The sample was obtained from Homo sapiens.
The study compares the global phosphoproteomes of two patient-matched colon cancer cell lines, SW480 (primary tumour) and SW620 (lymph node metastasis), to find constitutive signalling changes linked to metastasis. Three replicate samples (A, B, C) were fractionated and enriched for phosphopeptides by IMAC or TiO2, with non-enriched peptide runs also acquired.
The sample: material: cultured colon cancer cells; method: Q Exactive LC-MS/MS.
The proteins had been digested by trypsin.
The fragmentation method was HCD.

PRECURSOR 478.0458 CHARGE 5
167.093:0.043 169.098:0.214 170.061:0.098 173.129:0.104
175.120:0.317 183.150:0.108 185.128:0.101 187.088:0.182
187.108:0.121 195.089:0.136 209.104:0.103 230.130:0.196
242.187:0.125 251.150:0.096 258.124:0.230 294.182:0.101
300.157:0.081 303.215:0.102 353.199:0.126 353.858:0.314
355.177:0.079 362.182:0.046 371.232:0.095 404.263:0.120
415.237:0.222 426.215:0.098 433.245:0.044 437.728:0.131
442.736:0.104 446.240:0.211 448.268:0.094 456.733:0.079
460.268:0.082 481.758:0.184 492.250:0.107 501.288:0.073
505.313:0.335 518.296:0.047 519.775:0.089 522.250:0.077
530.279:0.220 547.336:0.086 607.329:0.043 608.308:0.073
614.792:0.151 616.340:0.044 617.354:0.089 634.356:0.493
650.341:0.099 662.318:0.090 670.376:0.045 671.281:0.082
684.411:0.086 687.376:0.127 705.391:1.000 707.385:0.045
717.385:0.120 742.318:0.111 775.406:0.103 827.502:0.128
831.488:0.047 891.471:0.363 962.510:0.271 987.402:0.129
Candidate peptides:
* LKEEFQHAMGGVPAWAETTKR 99%
Precursor mass error: +1.1 ppm | Intensity explained: 64% | Cleavages seen: 15 of 20 | From protein: U3 small nucleolar RNA-associated protein 18 homolog (UTP18, Q9Y5J1) | Residues the ladder does not order: L1-K2, E4-Q6, M9-G11
Marked peaks: 169.098 [internal PA]; 175.120 [y1]; 209.104 [internal HA]; 230.130 [internal AW-CO]; 242.187 [b2]; 258.124 [internal AW]; 303.215 [y2]; 353.199 [y6++]; 353.858 [y9+++]; 355.177 [internal PAW]; 371.232 [b3]; 404.263 [y3]; 426.215 [internal PAWA]; 437.728 [y7-NH3++]; 446.240 [y7++]; 456.733 [b7++]; 481.758 [y8++]; 492.250 [b8++]; 505.313 [y4]; 530.279 [y9++]; 614.792 [b11++]; 616.340 [y5-H2O]; 634.356 [y5]; 687.376 [y6-H2O]; 705.391 [y6]; 775.406 [b6]; 891.471 [y7]; 962.510 [y8]